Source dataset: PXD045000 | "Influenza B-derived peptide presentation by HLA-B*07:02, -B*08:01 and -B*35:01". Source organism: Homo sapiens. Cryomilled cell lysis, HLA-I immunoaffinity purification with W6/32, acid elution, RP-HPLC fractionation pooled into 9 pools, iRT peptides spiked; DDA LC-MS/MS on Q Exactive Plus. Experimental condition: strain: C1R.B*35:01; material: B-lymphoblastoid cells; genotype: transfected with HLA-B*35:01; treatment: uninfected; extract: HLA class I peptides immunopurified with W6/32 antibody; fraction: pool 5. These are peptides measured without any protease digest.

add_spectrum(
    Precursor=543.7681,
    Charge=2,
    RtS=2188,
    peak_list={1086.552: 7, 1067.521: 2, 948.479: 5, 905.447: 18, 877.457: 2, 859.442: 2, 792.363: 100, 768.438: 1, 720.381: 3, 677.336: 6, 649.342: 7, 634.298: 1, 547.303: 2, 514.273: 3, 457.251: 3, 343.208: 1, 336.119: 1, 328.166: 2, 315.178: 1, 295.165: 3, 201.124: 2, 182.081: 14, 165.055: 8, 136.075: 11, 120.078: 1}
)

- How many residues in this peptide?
  A total of 10 residues.

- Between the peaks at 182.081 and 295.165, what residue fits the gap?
  The step is 113.084; leucine or isoleucine (L/I) has residue mass 113.084 and matches it.

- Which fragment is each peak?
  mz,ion
182.081,y1 +Y
295.165,y2 +L
315.178,b3 +SAR
457.251,b5 +AA
514.273,b6 +G
677.336,b7 +Y
792.363,b8 +D
905.447,b9 +L
649.342,a7
877.457,a9
336.119,internal-GYD
136.075,Y immonium

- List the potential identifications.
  {"SARAAGYDLY": 0.99}

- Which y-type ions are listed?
  y1 and y2.

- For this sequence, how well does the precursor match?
  Calc. m/z 543.7644, error +6.9 ppm.

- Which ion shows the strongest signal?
  Identity of m/z 792.363: b8 - the first 8 residues (SARAAGYD), charge 1+.